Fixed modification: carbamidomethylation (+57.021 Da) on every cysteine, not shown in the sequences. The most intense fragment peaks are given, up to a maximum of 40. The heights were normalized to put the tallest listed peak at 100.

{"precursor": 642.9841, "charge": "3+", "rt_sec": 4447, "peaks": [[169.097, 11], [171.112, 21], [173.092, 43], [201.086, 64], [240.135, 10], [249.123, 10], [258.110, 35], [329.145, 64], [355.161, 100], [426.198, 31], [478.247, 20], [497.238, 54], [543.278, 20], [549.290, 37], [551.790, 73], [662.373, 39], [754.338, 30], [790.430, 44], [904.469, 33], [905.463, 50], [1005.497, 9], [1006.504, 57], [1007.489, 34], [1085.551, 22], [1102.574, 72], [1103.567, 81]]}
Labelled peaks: 169.10 [int PA]; 173.09 [a2]; 201.09 [b2]; 240.14 [int PAA]; 258.11 [int EQ]; 329.15 [b3]; 355.16 [int EQP]; 426.20 [b4]; 478.25 [y4]; 497.24 [b5]; 543.28 [y11-NH3^2+]; 549.29 [y5]; 551.79 [y11^2+]; 662.37 [y6]; 754.34 [b8]; 790.43 [y8]; 904.47 [y9]; 1085.55 [y11-NH3]; 1102.57 [y11]
Ranking:
#1 AEQPAADAAPTNGALATTEK (secure, 99%)
PTMs: none
Chemical formula: C80H131N23O32
Monoisotopic mass: 1925.9330 Da
Mass error: -1.3 ppm
Bonds covered: 11 of 19
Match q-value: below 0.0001
Organism: Pseudomonas putida
Measured neutral mass: 1925.930 Da

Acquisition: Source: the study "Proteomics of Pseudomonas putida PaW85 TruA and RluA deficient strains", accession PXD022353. The sample was prepared from Pseudomonas putida KT2440. Sample conditions: strain: PaW85 (KT2440 isogenic); material: whole cells; genotype: rluA deletion; medium: M9 glucose + casamino acids; time: mid-log phase. Protein digestion was performed with trypsin. The measurements were made on LTQ Orbitrap XL.